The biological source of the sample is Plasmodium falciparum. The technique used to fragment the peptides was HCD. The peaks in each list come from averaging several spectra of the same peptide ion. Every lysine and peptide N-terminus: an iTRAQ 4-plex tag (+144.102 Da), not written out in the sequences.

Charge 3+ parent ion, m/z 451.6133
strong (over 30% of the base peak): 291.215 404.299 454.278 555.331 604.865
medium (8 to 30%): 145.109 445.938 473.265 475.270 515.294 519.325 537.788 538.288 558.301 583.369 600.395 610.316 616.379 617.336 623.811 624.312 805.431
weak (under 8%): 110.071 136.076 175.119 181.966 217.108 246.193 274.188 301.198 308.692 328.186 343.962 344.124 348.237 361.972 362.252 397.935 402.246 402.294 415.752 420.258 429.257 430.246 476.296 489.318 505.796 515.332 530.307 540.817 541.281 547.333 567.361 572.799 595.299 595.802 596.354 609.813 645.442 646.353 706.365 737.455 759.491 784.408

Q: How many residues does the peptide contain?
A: Its length is 9 residues.

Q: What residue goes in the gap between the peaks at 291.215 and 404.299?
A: It works out to 113.084, which fits leucine or isoleucine (L/I) (residue mass 113.084).

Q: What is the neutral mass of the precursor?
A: 1351.818 Da. Working: subtract the proton mass 1.00728 from the m/z, then multiply by 3.

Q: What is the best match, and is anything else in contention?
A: VVTRHPDLK (99%)

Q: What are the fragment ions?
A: 110.07 imm(H), 145.11 whole tag, 274.19 y1-NH3, 291.22 y1, 308.69 y4 2+, 404.30 y2, 445.94 precursor-NH3 3+, 475.27 b7 2+, 505.80 y7 2+, 519.33 y3, 555.33 y8 2+, 583.37 b4-NH3, 600.40 b4, 616.38 y4, 737.46 b5